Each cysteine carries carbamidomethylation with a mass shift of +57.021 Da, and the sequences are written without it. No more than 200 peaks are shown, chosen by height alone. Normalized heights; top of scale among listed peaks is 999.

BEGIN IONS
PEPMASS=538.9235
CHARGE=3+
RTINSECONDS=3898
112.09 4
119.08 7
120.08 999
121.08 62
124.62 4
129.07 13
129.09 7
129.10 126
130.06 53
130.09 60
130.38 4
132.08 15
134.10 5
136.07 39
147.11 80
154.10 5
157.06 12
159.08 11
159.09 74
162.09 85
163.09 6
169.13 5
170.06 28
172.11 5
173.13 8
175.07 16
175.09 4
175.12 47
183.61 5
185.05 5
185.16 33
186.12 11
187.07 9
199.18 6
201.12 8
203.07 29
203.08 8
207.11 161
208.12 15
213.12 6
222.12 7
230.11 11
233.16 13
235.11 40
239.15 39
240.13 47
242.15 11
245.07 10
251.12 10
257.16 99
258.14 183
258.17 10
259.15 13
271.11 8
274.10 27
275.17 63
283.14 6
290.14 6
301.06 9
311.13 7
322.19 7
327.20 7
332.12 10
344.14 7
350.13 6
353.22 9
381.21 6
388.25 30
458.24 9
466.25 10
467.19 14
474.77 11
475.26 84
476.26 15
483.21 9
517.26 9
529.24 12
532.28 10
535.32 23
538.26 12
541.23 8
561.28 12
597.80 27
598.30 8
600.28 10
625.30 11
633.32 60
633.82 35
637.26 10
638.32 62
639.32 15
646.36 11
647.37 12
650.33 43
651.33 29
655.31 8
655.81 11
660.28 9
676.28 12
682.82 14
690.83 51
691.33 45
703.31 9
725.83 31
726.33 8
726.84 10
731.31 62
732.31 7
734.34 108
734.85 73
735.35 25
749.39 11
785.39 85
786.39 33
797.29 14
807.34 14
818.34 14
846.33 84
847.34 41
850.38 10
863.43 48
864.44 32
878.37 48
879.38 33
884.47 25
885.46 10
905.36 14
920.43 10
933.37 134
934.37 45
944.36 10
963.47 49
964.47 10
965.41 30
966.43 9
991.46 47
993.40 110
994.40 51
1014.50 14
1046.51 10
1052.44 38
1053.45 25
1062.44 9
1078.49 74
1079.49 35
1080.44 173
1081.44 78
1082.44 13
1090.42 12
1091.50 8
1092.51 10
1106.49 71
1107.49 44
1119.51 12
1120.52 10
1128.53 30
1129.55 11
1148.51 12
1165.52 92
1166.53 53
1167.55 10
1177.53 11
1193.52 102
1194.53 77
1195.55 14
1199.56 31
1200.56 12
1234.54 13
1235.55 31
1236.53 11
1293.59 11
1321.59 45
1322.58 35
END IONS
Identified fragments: 147.11 [y1], 275.17 [y2], 388.25 [y3], 535.32 [y4], 474.77 [y7^2+], 532.28 [y8^2+], 597.80 [y9^2+], 633.32 [y10^2+], 690.83 [y11^2+], 734.34 [y12^2+], 235.11 [b2], 350.13 [b3], 1080.44 [b9], 129.10 [y1-H2O], 130.09 [y1-NH3], 257.16 [y2-H2O], 258.14 [y2-NH3], 646.36 [y5-H2O], 466.25 [y7-NH3^2+], 332.12 [b3-H2O], 1062.44 [b9-H2O], 207.11 [a2], 1052.44 [a9], 159.08 [int(DA-CO)], 175.07 [int(SD-CO)], 185.05 [int(SD-H2O)], 187.07 [int(DA)], 203.07 [int(SD)], 203.08 [int(AM)], 242.15 [int(IQ)], 274.10 [int(SDA)], 529.24 [int(DRQE)], 561.28 [int(RQEF)], 112.09 [immonium R-NH3], 120.08 [immonium F], 121.08 [immonium F iso1], 208.12 [a2 iso1], 259.15 [y2-NH3 iso1], 598.30 [y9^2+ iso1], 633.82 [y10^2+ iso1], 691.33 [y11^2+ iso1], 734.85 [y12^2+ iso1], 735.35 [y12^2+ iso2], 1081.44 [b9 iso1], 1082.44 [b9 iso2]
Match: FSDAMDRQEFIQK
P(correct): 0.99
Alternatives: none in contention
Modified residues: none
Formula: C70H107N19O23S
Explained intensity: 48%
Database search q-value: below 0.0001
Source protein: DUOX (MEDL_49121, A0A8S3TS27)
Taxon: Mytilus edulis
Stretches of unproven order: R7-E9

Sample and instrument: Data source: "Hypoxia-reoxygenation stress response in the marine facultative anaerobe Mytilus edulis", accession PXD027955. Organism(s): Mytilus edulis. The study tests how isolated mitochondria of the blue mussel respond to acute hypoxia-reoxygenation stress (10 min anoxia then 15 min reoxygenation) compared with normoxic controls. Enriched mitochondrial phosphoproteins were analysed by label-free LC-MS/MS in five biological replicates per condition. Protease for the digest: trypsin. Instrument = Q Exactive.